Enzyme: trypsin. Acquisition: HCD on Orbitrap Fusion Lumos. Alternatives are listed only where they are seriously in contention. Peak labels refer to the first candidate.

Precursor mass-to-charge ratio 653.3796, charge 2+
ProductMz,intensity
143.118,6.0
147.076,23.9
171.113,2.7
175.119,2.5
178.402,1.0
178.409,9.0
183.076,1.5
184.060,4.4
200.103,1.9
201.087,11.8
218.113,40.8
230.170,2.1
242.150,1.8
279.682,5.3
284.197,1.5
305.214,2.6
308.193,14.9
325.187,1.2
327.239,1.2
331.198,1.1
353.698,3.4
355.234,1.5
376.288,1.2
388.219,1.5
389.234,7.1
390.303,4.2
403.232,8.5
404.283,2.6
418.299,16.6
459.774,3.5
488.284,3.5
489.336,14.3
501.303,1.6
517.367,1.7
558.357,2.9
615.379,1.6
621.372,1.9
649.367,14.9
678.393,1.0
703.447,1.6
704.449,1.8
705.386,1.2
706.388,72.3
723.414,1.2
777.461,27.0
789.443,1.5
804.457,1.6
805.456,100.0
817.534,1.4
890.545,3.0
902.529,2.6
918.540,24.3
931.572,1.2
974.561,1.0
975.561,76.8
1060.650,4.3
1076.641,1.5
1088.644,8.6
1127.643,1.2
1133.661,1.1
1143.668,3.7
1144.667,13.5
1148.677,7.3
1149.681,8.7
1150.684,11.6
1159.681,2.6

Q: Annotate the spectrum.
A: 147.076 y1; 218.113 y2; 331.198 y3; 388.219 y4; 501.303 y5; 418.299 b1; 489.336 b2; 649.367 b3; 706.388 b4; 805.456 b5; 918.540 b6; 975.561 b7; 1088.644 b8; 1159.681 b9; 200.103 y2-18; 201.087 y2-17; 390.303 a1; 621.372 a3; 678.393 a4; 777.461 a5; 890.545 a6; 1060.650 a8; 143.118 int IG-28; 171.113 int IG; 242.150 int GIA; 284.197 int IGI; 355.234 int IGIA; 305.214 intact tag

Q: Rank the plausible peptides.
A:
* [+304.2071]-LAC[+57.0215]GVIGIAQ (99%)

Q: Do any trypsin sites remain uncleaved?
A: Zero.